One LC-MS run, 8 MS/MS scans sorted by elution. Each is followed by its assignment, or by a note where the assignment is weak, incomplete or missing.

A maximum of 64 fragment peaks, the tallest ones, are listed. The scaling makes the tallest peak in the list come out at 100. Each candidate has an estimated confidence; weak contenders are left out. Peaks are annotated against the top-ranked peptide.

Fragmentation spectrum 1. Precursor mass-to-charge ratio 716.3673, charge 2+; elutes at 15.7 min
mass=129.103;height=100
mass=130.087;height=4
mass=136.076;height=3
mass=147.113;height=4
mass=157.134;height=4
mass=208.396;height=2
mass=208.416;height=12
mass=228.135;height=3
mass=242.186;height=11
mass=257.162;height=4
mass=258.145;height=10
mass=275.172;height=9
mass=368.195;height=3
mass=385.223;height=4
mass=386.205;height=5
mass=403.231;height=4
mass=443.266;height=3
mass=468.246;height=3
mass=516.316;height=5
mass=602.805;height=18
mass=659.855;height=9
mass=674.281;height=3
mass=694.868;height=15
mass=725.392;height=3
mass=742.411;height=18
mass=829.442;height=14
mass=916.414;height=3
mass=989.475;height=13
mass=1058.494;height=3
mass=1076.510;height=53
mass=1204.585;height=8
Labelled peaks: 147.11 is y1 +K | 275.17 is y2 +Q | 403.23 is y3 +Q | 516.32 is y4 +L | 742.41 is y6 +PE | 829.44 is y7 +S | 989.48 is y8 +C(cam) | 1076.51 is y9 +S | 602.81 is y10^2+ +K | 228.14 is b2 +(carb)-AL | 443.27 is b4 +KS | 916.41 is b8 | 129.10 is y1-H2O | 130.09 is y1-NH3 | 257.16 is y2-H2O | 258.15 is y2-NH3 | 385.22 is y3-H2O | 386.21 is y3-NH3 | 725.39 is y6-NH3 | 1058.49 is y9-H2O | 242.19 is int. LK | 468.25 is int. PELQ
Sequences that fit:
1) (carb)-ALKSC(cam)SPELQQK, high

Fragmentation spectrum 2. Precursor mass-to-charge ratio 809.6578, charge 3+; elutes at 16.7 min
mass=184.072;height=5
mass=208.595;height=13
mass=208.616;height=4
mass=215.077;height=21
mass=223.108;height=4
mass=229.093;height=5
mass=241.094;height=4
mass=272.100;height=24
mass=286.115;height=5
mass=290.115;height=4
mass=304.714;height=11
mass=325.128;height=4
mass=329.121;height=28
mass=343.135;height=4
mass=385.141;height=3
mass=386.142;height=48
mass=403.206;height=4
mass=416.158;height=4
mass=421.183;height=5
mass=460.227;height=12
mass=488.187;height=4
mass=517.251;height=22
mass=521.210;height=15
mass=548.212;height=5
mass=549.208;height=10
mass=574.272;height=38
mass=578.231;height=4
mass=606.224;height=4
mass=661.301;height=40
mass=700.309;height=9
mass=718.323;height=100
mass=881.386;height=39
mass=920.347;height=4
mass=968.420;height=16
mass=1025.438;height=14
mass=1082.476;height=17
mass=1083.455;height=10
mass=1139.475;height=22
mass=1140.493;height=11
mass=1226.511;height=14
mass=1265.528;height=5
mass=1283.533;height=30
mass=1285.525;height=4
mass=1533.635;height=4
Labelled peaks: 403.21 is y5 | 460.23 is y6 +G | 517.25 is y7 +G | 574.27 is y8 +G | 661.30 is y9 +S | 718.32 is y10 +G | 881.39 is y11 +Y | 968.42 is y12 +S | 1025.44 is y13 +G | 1082.48 is y14 +G | 1139.48 is y15 +G | 1226.51 is y16 +S | 1283.53 is y17 +G | 1533.64 is y19 +SY | 215.08 is b3 +(carb)-GGG | 272.10 is b4 +G | 329.12 is b5 +G | 386.14 is b6 +G | 549.21 is b7 +Y | 606.22 is b8 +G | 700.31 is y10-H2O | 1265.53 is y17-H2O | 521.21 is a7 | 578.23 is a8 | 229.09 is int. GGGG
Sequences that fit:
1) (carb)-GGGGGGYGSGGSSYGSGGGSYGSGGGGGGGR, moderate

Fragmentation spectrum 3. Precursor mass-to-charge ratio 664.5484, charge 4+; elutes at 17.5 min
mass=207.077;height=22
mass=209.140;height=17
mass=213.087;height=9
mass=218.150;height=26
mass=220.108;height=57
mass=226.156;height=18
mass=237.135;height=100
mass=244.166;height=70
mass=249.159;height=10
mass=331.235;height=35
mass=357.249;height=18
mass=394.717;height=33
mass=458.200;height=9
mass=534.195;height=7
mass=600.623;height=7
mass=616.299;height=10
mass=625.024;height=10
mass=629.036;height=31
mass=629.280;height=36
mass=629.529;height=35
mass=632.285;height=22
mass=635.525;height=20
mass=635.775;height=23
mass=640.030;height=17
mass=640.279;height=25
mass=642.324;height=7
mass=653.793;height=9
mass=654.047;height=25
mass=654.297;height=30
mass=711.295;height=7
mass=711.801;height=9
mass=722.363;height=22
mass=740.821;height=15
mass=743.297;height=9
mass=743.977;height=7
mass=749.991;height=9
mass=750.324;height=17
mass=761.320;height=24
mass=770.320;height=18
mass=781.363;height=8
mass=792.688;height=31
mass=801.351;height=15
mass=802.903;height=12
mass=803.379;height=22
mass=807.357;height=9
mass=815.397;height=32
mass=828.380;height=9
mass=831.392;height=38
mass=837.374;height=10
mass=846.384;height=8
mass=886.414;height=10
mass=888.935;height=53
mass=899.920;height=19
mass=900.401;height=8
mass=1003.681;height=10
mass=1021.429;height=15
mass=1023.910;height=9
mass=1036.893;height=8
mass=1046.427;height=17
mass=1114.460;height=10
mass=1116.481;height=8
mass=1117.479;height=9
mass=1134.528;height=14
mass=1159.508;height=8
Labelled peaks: 218.15 is y2 +AK | 331.24 is y3 +L | 394.72 is y7^2+ | 1134.53 is y10 +C(cam)AD | 632.29 is y11^2+ +E | 831.39 is y15^2+ | 899.92 is y16^2+ +H | 749.99 is y19^3+ +EC(cam)C(cam) | 237.14 is b2 +VH | 640.28 is b10^2+ | 761.32 is b12^2+ +LE | 886.41 is y8-NH3 | 1117.48 is y10-NH3 | 209.14 is a2 | 458.20 is int. ADDR | 750.32 is y19^3+ iso1
Sequences that fit:
1) VHK(carb)EC(cam)C(cam)HGDLLEC(cam)ADDRADLAK, very low

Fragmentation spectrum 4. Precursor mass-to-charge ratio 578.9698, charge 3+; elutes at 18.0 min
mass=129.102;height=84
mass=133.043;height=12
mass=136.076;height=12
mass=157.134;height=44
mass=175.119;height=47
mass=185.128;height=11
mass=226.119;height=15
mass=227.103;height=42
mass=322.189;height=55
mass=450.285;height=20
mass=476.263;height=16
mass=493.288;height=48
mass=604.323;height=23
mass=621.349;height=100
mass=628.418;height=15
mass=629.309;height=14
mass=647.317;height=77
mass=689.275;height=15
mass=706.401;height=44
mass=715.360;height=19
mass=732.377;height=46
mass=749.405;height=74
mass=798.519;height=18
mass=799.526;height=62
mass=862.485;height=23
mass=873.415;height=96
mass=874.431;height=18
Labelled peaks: 175.12 is y1 +R | 322.19 is y2 +F | 493.29 is y3 +K(carb) | 621.35 is y4 +Q | 749.41 is y5 +Q | 862.49 is y6 +L | 185.13 is b2 +AL | 647.32 is b6 | 873.42 is b8 +PE | 476.26 is y3-NH3 | 604.32 is y4-NH3 | 732.38 is y5-NH3 | 629.31 is b6-H2O | 157.13 is a2 | 227.10 is int. PE | 133.04 is immonium C(cam)
Sequences that fit:
1) ALKSC(cam)SPELQQK(carb)FR, high

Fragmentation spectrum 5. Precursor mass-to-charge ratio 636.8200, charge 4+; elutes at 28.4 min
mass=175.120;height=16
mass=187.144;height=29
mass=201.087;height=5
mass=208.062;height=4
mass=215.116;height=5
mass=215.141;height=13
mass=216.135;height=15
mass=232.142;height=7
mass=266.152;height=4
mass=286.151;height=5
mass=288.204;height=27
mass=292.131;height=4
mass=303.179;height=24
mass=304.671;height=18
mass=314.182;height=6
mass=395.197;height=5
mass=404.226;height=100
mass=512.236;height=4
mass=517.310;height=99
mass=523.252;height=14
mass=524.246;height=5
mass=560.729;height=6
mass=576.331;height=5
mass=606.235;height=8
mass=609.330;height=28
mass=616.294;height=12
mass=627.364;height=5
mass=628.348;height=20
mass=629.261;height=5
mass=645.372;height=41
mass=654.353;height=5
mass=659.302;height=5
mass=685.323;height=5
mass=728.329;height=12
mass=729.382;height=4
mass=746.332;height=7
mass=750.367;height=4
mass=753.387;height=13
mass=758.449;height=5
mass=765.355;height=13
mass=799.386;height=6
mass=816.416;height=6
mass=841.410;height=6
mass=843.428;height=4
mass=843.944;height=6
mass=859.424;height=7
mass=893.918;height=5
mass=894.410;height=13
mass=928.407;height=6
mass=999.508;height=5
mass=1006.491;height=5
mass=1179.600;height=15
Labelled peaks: 175.12 is y1 +R | 232.14 is y2 +G | 303.18 is y3 +A | 404.23 is y4 +T | 517.31 is y5 +I | 645.37 is y6 +Q | 758.45 is y7 +L | 1179.60 is y10 +YEE | 654.35 is y11^2+ +K | 843.43 is y14^2+ +YQS | 659.30 is b6 | 746.33 is b7 +S | 859.42 is b8 +L | 893.92 is b15^2+ | 215.12 is y2-NH3 | 286.15 is y3-NH3 | 627.36 is y6-H2O | 628.35 is y6-NH3 | 314.18 is y6-H2O^2+ | 999.51 is y9-NH3 | 753.39 is y13-NH3^2+ | 728.33 is b7-H2O | 841.41 is b8-H2O | 187.14 is int. IT-CO | 201.09 is int. AE | 215.14 is int. IT | 216.14 is int. SK | 292.13 is int. YQ
Sequences that fit:
1) (carb)-SKAEAESLYQSKYEELQITAGR, very low

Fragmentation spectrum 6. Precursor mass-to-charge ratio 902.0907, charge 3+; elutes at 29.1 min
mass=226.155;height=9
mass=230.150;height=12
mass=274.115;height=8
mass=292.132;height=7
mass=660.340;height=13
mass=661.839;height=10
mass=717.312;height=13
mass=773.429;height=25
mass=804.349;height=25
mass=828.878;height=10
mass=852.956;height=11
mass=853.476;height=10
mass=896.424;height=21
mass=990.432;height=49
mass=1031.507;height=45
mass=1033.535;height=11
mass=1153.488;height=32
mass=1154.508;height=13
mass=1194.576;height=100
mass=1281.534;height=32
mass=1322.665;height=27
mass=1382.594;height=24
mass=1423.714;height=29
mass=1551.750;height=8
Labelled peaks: 660.34 is y6 | 773.43 is y7 +L | 1031.51 is y9 +EE | 1194.58 is y10 +Y | 1322.67 is y11 +K | 661.84 is y11^2+ | 1423.71 is y12 +T | 1551.75 is y13 +Q | 717.31 is b6 | 804.35 is b7 +S | 990.43 is b8 +W | 1153.49 is b9 +Y | 1281.53 is b10 +Q | 1382.59 is b11 +T | 828.88 is b13-NH3^2+ | 896.42 is parent-NH3^3+ | 230.15 is int. TK
Sequences that fit:
1) (carb)-SRTEAESWYQTKYEELQQTAGR, very low

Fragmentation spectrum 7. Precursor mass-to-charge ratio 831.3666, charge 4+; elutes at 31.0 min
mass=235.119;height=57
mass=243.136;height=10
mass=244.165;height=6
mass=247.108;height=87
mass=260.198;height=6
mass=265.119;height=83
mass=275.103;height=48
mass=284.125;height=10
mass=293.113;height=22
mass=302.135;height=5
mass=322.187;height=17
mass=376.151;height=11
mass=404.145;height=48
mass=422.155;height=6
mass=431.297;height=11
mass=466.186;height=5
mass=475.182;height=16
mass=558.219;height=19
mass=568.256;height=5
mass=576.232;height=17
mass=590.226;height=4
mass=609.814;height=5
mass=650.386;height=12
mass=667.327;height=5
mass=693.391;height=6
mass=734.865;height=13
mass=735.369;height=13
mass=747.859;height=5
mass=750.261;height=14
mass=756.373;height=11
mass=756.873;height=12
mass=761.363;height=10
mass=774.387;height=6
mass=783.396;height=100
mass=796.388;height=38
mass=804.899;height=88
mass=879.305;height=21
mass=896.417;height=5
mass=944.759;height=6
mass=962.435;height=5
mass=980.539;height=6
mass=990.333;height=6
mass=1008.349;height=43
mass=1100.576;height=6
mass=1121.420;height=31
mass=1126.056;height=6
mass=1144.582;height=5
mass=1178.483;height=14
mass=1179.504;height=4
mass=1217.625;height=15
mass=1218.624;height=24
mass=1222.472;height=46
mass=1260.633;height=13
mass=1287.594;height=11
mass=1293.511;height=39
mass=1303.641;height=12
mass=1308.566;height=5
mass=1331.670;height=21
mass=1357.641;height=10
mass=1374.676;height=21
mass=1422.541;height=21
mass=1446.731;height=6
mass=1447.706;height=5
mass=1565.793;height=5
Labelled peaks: 260.20 is y2 +LK | 650.39 is y5 +FDK | 1260.63 is y10 | 1331.67 is y11 +A | 734.87 is y12^2+ +H | 1565.79 is y13 +P | 783.40 is y13^2+ | 1308.57 is y21^2+ | 293.11 is b2 +EY | 422.16 is b3 +E | 774.39 is y13-H2O^2+ | 275.10 is b2-H2O | 404.15 is b3-H2O | 475.18 is b4-H2O | 576.23 is b5-H2O | 265.12 is a2 | 284.13 is int. EAT-H2O | 302.14 is int. EAT | 466.19 is int. PHAC(cam) | 735.37 is y12^2+ iso1
Sequences that fit:
1) EYEATLEEC(cam)C(cam)AK(carb)DDPHAC(cam)YSTVFDKLK, very low
2) EYEATLEEC(cam)C(cam)AKDDPHAC(cam)YSTVFDK(carb)LK, very low

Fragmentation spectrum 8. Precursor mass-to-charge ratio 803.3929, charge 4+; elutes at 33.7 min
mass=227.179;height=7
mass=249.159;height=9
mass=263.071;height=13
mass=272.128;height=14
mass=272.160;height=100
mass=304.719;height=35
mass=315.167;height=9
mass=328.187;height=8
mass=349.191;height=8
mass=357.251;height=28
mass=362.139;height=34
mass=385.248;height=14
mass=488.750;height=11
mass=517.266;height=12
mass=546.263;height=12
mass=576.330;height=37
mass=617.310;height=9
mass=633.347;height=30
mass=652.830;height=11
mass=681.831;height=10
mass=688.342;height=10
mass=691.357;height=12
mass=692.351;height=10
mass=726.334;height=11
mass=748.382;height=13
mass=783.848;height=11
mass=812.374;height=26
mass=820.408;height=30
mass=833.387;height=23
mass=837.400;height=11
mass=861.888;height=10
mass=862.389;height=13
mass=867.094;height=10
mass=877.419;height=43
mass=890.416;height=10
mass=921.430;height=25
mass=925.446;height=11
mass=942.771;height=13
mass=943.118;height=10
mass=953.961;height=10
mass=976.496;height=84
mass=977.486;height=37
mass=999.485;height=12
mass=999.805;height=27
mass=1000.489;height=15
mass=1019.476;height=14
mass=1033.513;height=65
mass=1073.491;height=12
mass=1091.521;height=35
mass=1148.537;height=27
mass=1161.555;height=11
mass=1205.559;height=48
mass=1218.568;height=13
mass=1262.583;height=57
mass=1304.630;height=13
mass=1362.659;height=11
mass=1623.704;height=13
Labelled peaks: 576.33 is y4 | 691.36 is y5 +D | 820.41 is y6 +E | 1091.52 is y9 +DGV | 546.26 is y9^2+ | 1205.56 is y10 +N | 726.33 is y12^2+ +M(ox)V | 1623.70 is y13 +D(cam) | 812.37 is y13^2+ | 861.89 is y14^2+ +V | 942.77 is y24^3+ | 999.49 is y26^3+ +GL | 272.16 is b3 +TLG | 385.25 is b4 +L | 976.50 is b9 | 488.75 is b9^2+ | 617.31 is b11^2+ +QE | 1304.63 is b12 +A | 652.83 is b12^2+ | 688.34 is b13^2+ +A | 953.96 is b17^2+ | 1073.49 is y9-H2O | 357.25 is a4 | 862.39 is y14^2+ iso1
Sequences that fit:
1) TLGLYGKDQQEAALVD(cam)M(ox)VNDGVEDLRC(cam)K, very low
2) TLGLYGK(cam)DQQEAALVDM(ox)VNDGVEDLRC(cam)K, very low
3) TLGLYGKD(cam)QQEAALVDM(ox)VNDGVEDLRC(cam)K, very low

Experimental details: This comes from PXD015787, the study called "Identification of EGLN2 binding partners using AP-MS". In terms of species, the sample is from Homo sapiens. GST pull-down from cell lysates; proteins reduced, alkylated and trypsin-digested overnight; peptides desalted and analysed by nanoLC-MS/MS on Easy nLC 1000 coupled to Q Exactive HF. Recorded for this sample: material: cell lysate GST pull-down; extract: GST affinity purification, tryptic peptides. Digestion protease: trypsin. The fragmentation method was HCD.